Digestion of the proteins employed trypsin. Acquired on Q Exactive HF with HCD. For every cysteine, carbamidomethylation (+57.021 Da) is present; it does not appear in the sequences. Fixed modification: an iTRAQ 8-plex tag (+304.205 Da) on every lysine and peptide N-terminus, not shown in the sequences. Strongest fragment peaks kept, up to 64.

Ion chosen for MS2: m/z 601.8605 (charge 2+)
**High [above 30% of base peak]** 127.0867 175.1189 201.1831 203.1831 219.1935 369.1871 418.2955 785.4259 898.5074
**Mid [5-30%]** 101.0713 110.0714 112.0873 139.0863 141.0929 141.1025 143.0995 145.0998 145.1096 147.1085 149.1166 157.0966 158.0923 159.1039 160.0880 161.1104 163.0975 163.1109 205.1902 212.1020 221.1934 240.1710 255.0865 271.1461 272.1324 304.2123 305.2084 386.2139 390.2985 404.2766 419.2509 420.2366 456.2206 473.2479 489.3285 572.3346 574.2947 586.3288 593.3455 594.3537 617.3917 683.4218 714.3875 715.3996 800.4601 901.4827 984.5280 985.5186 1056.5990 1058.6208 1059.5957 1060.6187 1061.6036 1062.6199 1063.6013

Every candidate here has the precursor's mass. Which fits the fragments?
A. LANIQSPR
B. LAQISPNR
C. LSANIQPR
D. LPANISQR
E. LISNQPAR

B, LAQISPNR. In terms of matched b and y ions, the counts are 5 for A, 9 for B, 3 for C, 3 for D and 3 for E.

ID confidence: almost certain, 99%
Marked peaks:
mz,ion
101.07,imm(Q)
112.09,imm(R-NH3)
158.09,y1-NH3
175.12,y1
272.13,y2-NH3
369.19,y3-NH3
386.21,y3
390.30,a1
418.30,b1
456.22,y4-NH3
473.25,y4
489.33,b2
586.33,y5
593.35,prec-NH3++
617.39,b3
714.39,y6
785.43,y7